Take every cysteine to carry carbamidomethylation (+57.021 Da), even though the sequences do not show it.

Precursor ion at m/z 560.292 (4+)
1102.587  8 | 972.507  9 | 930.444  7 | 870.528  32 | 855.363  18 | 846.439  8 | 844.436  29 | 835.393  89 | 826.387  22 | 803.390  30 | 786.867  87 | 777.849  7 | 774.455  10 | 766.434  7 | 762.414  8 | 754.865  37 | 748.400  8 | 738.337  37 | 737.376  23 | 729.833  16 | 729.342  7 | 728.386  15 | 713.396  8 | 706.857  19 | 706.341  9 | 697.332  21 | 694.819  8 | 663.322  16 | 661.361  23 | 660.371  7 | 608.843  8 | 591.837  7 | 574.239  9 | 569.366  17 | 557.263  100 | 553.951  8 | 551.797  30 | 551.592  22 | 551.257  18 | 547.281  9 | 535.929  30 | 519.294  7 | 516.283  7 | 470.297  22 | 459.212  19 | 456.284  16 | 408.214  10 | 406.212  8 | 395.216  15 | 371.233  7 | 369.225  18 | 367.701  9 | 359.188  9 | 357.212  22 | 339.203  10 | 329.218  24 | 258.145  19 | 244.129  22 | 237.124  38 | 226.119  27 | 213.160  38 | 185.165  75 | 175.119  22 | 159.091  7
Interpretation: VLVSGLPPSGSWQDLKDHM[Oxidation]R, firm
Molecular formula: C98H156N28O30S
Bond coverage: 11 of 19
Observed mass: 2237.139 Da
Peak identities: 159.091: imm(W); 175.119: y1; 185.165: a2; 213.160: b2; 244.129: internal-KD; 258.145: internal-SGL; 357.212: internal-DLK; 395.216: y3-CH4SO; 408.214: y6^2+; 456.284: b5; 459.212: y3; 557.263: y14^3+; 569.366: b6; 574.239: y4; 694.819: y11^2+; 706.341: y12-CH4SO^2+; 729.342: y12-H2O^2+; 729.833: y12-NH3^2+; 738.337: y12^2+; 754.865: y13-CH4SO^2+; 777.849: y13-H2O^2+; 786.867: y13^2+; 803.390: y14-CH4SO^2+; 826.387: y14-H2O^2+; 835.393: y14^2+; 930.444: y7

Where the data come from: organism=Homo sapiens. The digestion used trypsin. How were the ions fragmented? By HCD.